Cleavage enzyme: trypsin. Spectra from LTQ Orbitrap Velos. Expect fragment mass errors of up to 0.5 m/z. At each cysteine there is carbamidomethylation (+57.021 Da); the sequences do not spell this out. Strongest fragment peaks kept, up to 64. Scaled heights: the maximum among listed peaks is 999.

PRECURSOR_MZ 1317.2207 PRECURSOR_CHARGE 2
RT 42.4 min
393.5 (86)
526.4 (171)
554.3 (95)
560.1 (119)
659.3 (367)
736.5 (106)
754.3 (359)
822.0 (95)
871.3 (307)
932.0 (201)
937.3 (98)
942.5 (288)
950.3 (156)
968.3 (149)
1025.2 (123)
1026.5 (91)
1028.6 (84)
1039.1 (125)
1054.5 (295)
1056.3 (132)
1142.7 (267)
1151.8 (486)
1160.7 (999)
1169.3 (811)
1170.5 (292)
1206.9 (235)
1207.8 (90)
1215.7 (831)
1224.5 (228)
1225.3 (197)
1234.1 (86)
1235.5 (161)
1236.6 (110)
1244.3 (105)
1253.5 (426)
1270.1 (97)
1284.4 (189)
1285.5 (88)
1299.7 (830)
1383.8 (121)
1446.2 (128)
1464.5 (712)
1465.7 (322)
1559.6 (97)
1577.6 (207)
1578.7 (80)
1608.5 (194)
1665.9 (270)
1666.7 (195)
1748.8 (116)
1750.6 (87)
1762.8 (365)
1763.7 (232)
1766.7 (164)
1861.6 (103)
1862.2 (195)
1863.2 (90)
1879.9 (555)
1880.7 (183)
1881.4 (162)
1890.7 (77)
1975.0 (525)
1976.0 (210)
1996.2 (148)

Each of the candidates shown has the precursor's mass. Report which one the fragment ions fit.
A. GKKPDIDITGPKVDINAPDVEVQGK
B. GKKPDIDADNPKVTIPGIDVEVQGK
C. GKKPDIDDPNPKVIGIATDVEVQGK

Candidate A: GKKPDIDITGPKVDINAPDVEVQGK.

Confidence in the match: 99%
Identified fragments: 560.1 -> y5+, 659.3 -> y6+, 754.3 -> b7+, 871.3 -> y8+, 942.5 -> y9+, 950.3 -> b9-H2O+, 968.3 -> b9+, 1025.2 -> b10+, 1054.5 -> y20++, 1056.3 -> y10+, 1151.8 -> b22++ or y22-H2O++, 1160.7 -> y22++, 1169.3 -> y11+, 1170.5 -> y11+ M+1, 1215.7 -> b23++ or y23-H2O++, 1224.5 -> y23++, 1244.3 -> b24++, 1284.4 -> y12+, 1285.5 -> y12+ M+1, 1383.8 -> y13+, 1464.5 -> b14+, 1465.7 -> b14+ M+1, 1559.6 -> b15-H2O+, 1577.6 -> b15+, 1578.7 -> b15+ M+1, 1608.5 -> y15+, 1665.9 -> y16+, 1666.7 -> y16+ M+1, 1748.8 -> y17-H2O+, 1762.8 -> b17+, 1763.7 -> b17+ M+1, 1766.7 -> y17+, 1879.9 -> y18+, 1880.7 -> y18+ M+1, 1975.0 -> b19+, 1976.0 -> b19+ M+1